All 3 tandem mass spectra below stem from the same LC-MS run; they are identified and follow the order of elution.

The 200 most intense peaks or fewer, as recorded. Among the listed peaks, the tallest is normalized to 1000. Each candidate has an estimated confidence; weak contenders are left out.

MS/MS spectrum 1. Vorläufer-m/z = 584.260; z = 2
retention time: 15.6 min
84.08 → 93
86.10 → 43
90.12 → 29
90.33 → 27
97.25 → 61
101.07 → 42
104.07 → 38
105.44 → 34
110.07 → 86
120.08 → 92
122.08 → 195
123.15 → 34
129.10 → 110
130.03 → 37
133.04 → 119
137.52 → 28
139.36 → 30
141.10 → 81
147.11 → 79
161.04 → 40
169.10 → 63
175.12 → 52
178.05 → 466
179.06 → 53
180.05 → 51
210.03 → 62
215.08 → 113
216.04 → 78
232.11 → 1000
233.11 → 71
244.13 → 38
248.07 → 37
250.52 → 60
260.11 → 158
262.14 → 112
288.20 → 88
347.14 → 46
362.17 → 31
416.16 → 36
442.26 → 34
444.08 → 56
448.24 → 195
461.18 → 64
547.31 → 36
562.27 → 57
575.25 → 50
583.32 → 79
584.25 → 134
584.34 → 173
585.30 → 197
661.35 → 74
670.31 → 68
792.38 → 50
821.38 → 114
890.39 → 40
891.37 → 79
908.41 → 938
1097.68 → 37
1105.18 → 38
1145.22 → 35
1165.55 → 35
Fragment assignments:
y1: 147.11
y2: 262.14
y4: 448.24
y5: 547.31
y6: 661.35
y7: 821.38
y8: 908.41
b2: 260.11
b3: 347.14
y1-H2O: 129.10
y2-H2O: 244.13
a1: 133.04
a2: 232.11
parent-H2O²⁺: 575.25
int(SC[+57.0215]): 248.07
int(VSC[+57.0215]N): 461.18
imm K-NH3: 84.08
a2 13C: 233.11
Proposed peptide: C[+57.0215]VSC[+57.0215]NVSVDK
Match confidence: 0.99
Lower-ranked matches: none in contention
Intensity explained: 51%; Backbone bonds with an ion: 7 of 9; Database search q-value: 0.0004; Precursor neutral mass: 1166.505 Da

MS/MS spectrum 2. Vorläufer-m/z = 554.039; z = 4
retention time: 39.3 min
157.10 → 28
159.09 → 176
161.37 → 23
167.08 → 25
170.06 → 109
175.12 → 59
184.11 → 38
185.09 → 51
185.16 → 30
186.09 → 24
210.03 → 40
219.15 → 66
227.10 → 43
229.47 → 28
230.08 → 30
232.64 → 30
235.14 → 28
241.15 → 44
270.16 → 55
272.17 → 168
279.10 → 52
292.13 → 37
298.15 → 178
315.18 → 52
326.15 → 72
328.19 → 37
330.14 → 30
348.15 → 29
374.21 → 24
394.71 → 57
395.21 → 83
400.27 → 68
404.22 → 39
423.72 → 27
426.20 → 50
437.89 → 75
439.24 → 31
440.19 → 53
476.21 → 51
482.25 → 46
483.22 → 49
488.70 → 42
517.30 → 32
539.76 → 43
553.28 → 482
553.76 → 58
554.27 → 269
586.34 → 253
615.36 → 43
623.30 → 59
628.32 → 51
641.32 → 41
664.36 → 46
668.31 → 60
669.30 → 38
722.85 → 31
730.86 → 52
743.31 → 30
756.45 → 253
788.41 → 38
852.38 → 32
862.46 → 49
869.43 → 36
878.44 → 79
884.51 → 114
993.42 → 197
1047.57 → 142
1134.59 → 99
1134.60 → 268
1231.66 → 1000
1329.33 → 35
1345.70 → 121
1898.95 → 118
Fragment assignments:
y1: 175.12
y2: 272.17
y3: 400.27
y4: 586.34
y6: 756.45
y7: 884.51
y8: 1047.57
y9: 1134.60
y10: 1231.66
y11: 1345.70
y12²⁺: 730.86
y16: 1898.95
b2: 315.18
b2-NH3: 298.15
b3-NH3: 395.21
b5-NH3: 623.30
int(PS-CO): 157.10
int(PS-H2O): 167.08
int(PS): 185.09
int(QG): 186.09
int(DN): 230.08
int(YQ): 292.13
int(PPM): 326.15
int(PSY): 348.15
int(PPMI): 439.24
int(PSYQ): 476.21
int(PPMID): 554.27
int(PPMIDN): 668.31
imm W: 159.09
Proposed peptide: WKPPMIDNPSYQGIWKPR
Match confidence: 0.99
Lower-ranked matches: none in contention
Intensity explained: 60%; Backbone bonds with an ion: 12 of 17; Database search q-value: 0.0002; Precursor neutral mass: 2212.127 Da

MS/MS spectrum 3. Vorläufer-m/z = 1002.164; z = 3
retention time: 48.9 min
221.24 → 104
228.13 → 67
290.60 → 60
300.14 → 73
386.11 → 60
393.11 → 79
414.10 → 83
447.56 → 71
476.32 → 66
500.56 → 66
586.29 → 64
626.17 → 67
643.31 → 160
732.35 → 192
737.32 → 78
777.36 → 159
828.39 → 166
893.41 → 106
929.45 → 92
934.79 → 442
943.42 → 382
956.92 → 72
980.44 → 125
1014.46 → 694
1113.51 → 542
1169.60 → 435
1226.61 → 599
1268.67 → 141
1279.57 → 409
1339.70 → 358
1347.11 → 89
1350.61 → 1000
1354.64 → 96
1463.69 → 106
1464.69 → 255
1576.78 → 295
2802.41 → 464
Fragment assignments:
y6: 586.29
y7: 643.31
y9: 828.39
y10: 943.42
y11: 1014.46
y12: 1113.51
y13: 1226.61
y14: 1339.70
y29: 2802.41
y29³⁺: 934.79
b13: 1279.57
b9-NH3: 893.41
int(PMA): 300.14
Proposed peptide: TTPPEAAQNGQSPMAALILVADNAGGSHASK
Match confidence: 0.90
Lower-ranked matches: none in contention
Intensity explained: 54%; Backbone bonds with an ion: 10 of 30; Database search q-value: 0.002; Precursor neutral mass: 3003.470 Da

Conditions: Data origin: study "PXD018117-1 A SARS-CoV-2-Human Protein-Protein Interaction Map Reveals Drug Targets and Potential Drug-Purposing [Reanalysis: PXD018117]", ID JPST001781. Digestion of the proteins employed trypsin. The mass spectrometer was Q Exactive Plus.